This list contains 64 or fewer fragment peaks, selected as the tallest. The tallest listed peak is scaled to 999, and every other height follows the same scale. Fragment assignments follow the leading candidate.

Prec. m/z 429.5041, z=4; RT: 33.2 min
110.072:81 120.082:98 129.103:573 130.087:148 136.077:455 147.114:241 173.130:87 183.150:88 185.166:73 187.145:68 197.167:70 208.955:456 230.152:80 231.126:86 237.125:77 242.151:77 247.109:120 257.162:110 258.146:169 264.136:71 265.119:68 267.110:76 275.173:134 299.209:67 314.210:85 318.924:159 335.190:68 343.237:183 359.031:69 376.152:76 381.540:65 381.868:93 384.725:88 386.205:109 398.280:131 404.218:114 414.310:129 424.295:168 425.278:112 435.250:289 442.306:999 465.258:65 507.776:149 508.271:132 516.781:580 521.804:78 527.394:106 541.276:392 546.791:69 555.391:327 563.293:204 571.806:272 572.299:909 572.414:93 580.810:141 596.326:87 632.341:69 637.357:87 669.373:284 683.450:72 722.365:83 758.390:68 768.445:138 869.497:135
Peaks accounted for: 147.114 is y1 +K, 275.173 is y2 +Q, 404.218 is y3 +E, 541.276 is y4 +H, 669.373 is y5 +K, 335.190 is y5++, 768.445 is y6 +V, 384.725 is y6++, 869.497 is y7 +T, 435.250 is y7++, 516.781 is y8++ +Y, 580.810 is y9++ +Q, 637.357 is y10++ +I, 230.152 is b2 +KT, 343.237 is b3 +L, 442.306 is b4 +V, 555.391 is b5 +I, 683.450 is b6 +Q, 129.103 is y1-H2O, 130.087 is y1-NH3, 257.162 is y2-H2O, 258.146 is y2-NH3, 386.205 is y3-H2O, 507.776 is y8-H2O++, 508.271 is y8-NH3++, 571.806 is y9-H2O++, 572.299 is y9-NH3++, 424.295 is b4-H2O, 425.278 is b4-NH3, 414.310 is a4, 527.394 is a5, 237.125 is int. YT-CO, 242.151 is int. IQ, 247.109 is int. YT-H2O, 265.119 is int. YT, 267.110 is int. HE, 314.210 is int. TLV, 110.072 is imm. H, 136.077 is imm. Y
Proposed sequence: KTLVIQYTVKHEQK
Estimated probability: 99%
Mods: none
Chemical formula: C78H131N21O22
Theoretical neutral mass: 1713.9778 Da
Explained intensity: 77%
From protein: Calreticulin-3 (CALR3, Q96L12)
Residues: 89-102
Order not fixed by the main ion series: K1-T2

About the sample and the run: The sample originates from Homo sapiens. Frag. method: HCD.